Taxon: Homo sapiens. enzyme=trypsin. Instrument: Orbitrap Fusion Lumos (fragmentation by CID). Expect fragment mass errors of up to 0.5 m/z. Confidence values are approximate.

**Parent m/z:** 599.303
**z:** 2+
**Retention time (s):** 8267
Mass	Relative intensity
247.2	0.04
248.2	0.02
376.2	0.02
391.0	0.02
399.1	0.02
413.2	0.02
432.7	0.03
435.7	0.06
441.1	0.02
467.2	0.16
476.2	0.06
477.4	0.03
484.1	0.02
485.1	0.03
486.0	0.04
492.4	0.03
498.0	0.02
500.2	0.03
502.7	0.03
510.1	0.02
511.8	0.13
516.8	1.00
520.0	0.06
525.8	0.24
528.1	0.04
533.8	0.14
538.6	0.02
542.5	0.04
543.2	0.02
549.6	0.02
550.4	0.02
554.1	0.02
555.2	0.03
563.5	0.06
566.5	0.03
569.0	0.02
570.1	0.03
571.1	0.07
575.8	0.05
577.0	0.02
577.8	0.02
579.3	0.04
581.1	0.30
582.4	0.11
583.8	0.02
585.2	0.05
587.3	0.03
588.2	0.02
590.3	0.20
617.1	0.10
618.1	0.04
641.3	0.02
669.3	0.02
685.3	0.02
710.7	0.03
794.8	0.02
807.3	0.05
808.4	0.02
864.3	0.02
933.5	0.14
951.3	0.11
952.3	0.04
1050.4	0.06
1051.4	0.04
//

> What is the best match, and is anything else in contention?
1. [TMT6plex]-FGFPEGSVE (confident, 99%)

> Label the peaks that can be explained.
mz,ion
520.0,y5
581.1,b3
590.3,precursor-H2O 2+
617.1,y6
618.1,y6 M+1
807.3,b5
808.4,b5 M+1
864.3,b6
951.3,b7
952.3,b7 M+1
1050.4,b8
1051.4,b8 M+1

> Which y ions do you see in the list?
y5 and y6.

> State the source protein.
Small ribosomal subunit protein uS3 (RPS3, P23396), residues 77 to 85.

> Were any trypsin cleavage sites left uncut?
No.